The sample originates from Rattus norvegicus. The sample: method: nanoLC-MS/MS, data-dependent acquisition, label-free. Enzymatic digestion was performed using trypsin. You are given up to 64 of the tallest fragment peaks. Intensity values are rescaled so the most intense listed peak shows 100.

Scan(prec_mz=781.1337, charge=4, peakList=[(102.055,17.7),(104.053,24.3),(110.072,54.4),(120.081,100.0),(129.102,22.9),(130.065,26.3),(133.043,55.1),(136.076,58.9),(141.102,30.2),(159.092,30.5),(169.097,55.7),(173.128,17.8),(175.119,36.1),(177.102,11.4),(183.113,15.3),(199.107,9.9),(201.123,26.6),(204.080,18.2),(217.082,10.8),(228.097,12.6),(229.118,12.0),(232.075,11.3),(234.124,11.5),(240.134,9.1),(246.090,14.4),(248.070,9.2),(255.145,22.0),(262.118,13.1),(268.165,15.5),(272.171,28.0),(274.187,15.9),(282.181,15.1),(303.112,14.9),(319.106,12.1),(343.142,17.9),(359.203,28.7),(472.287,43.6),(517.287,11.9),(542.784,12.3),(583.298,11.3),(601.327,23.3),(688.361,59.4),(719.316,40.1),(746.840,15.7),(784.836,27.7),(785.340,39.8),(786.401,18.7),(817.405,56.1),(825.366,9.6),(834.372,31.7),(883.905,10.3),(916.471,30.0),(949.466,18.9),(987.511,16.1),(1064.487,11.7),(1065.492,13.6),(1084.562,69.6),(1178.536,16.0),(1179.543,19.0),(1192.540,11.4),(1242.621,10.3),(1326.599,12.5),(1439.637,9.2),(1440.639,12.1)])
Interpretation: IKHPTYC[Carbamidomethyl]YEMNMVVLSAPAVESELSPR
Confidence: 99%
Other possibilities: -
Explained intensity: 67%; Bonds covered: 16 of 26; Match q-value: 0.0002; From protein: Murinoglobulin-1 (Mug1, Q03626); Residues: 683-709; Organism: Rattus norvegicus; Observed mass: 3120.506 Da; Stretches of unproven order: I1-E9, M10-N11, S16-A17
Fragment matches: 102.055 imm(E) | 104.053 imm(M) | 110.072 imm(H) | 133.043 imm(C(cam)) | 136.076 imm(Y) | 141.102 AP-CO internal | 169.097 AP internal | 173.128 LS-CO internal | 175.119 y1 | 183.113 LS-H2O internal | 199.107 PT internal | 201.123 LS internal | 217.082 ES internal | 229.118 VE internal | 240.134 APA internal | 246.090 MN internal | 255.145 y2-NH3 | 268.165 PAV internal | 272.171 y2 | 359.203 y3 | 472.287 y4 | 542.784 y10^2 | 601.327 y5 | 688.361 y6 | 719.316 b11^2 | 784.836 b12^2 | 785.340 b12^2 isotope | 817.405 y7 | 825.366 b13-H2O^2 | 834.372 b13^2 | 883.905 b14^2 | 916.471 y8 | 987.511 y9 | 1084.562 y10 | 1192.540 b9 | 1242.621 y12